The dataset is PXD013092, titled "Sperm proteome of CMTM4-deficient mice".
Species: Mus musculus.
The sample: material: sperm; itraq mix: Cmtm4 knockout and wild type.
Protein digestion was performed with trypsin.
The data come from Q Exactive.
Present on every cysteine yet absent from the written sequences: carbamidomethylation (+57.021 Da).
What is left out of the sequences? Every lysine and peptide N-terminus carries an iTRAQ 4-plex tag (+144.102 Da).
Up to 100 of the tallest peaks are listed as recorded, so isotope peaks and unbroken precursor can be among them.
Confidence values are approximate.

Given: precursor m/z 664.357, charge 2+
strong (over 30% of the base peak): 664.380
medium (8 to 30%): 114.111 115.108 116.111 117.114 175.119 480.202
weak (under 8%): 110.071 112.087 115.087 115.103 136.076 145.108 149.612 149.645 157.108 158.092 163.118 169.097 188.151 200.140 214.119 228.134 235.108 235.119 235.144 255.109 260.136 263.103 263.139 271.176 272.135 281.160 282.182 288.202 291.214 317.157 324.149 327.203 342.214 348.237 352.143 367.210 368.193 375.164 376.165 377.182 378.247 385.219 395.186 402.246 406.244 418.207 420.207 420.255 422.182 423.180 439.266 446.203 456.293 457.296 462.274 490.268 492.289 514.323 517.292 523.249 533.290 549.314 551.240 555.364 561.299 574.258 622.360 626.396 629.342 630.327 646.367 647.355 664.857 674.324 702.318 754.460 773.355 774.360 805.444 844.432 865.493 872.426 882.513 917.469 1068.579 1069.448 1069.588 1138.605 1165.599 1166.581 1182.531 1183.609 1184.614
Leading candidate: N[Deamidated]GEQQAVPALR, 0.99
Calculated mass: 1326.7014 Da; Cleavages seen: 9 of 10; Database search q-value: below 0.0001; Order not fixed by the main ion series: P8-A9
Interpreted peaks:
Imm-R-NH3 112.087
reporter ion 114.111
reporter ion 115.103
reporter ion 115.108
reporter ion 116.111
reporter ion 117.114
tag ion 145.108
y(1)-H2O 157.108
y(1)-NH3 158.092
y(1) 175.119
b(1) 260.136
y(2)-NH3 271.176
PAL internal 282.182
y(2) 288.202
b(2) 317.157
y(3)-NH3 342.214
a(3) 418.207
y(4)-NH3 439.266
b(3) 446.203
y(4) 456.293
y(4) isotope 457.296
y(5) 555.364
b(4) 574.258
y(6) 626.396
a(5) 674.324
b(5) 702.318
y(7) 754.460
b(6) 773.355
b(6) isotope 774.360
a(7) 844.432
y(8)-NH3 865.493
b(7) 872.426
y(8) 882.513
y(10) 1068.579
y(10) isotope 1069.588